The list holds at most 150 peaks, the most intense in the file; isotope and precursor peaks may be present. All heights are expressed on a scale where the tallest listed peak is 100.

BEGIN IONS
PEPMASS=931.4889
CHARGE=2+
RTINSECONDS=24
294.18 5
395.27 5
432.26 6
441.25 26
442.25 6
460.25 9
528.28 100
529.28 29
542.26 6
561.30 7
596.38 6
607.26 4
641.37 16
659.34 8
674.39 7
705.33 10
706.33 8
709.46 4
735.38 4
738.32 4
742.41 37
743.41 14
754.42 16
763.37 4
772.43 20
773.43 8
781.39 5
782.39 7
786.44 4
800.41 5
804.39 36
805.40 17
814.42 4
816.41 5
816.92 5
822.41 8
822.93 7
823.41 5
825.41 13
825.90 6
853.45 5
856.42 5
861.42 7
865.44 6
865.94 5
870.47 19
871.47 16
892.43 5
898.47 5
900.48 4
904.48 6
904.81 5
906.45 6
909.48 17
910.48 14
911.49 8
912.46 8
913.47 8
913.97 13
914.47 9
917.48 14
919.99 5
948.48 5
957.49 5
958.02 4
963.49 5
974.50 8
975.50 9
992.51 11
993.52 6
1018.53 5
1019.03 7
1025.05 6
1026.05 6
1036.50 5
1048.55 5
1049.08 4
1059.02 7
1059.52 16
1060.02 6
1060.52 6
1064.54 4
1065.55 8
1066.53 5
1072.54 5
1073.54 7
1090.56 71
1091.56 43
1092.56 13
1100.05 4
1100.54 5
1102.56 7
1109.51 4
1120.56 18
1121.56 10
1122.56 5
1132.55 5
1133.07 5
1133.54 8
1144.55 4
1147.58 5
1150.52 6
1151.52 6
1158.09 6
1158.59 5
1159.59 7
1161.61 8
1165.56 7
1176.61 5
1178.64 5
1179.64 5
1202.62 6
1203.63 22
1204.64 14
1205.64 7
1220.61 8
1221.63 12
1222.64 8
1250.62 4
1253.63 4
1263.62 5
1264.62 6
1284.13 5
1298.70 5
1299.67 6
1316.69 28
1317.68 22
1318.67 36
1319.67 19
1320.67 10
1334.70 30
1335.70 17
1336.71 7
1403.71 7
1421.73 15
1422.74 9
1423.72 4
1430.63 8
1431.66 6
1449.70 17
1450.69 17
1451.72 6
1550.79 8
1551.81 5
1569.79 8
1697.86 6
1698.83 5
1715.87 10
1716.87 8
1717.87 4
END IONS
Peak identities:
mz,ion
294.18,y2
441.25,y3
528.28,y4
641.37,y5
742.41,y6
870.47,y7
1090.56,y9
1203.63,y10
1318.67,y11
1449.70,y12
825.41,y14++
659.34,b6
772.43,b7
992.51,b9
1120.56,b10
1221.63,b11
1334.70,b12
1421.73,b13
1715.87,b15
853.45,y7-NH3
909.48,y8-H2O
1072.54,y9-H2O
1073.54,y9-NH3
816.41,y14-H2O++
395.27,b4-H2O
754.42,b7-H2O
917.48,b8-H2O
974.50,b9-H2O
1102.56,b10-H2O
1316.69,b12-H2O
1403.71,b13-H2O
1550.79,b14-H2O
1697.86,b15-H2O
1698.83,b15-NH3
442.25,y3 M+1
529.28,y4 M+1
743.41,y6 M+1
773.43,b7 M+1
816.92,y14-H2O++ M+1
871.47,y7 M+1
910.48,y8-H2O M+1
911.49,y8-H2O M+2
975.50,b9-H2O M+1
993.52,b9 M+1
1091.56,y9 M+1
1092.56,y9 M+2
1204.64,y10 M+1
1205.64,y10 M+2
1317.68,b12-H2O M+1
1319.67,y11 M+1
1320.67,y11 M+2
1335.70,b12 M+1
1336.71,b12 M+2
1422.74,b13 M+1
1716.87,b15 M+1
1717.87,b15 M+2
Assignment: VLSIMDLYGQTLSFFK
Probability correct: 0.99
Modifications: none
Chemical formula: C88H136N18O24S
Monoisotopic mass: 1860.9696 Da
Error: -3.4 ppm
Matched intensity: 60%
Bonds covered: 12 of 15
Observed mass: 1860.963 Da

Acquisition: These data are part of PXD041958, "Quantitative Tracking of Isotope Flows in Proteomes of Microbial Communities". Proteolytic enzyme: trypsin. Note that the data were acquired on LTQ Orbitrap Velos with CID fragmentation.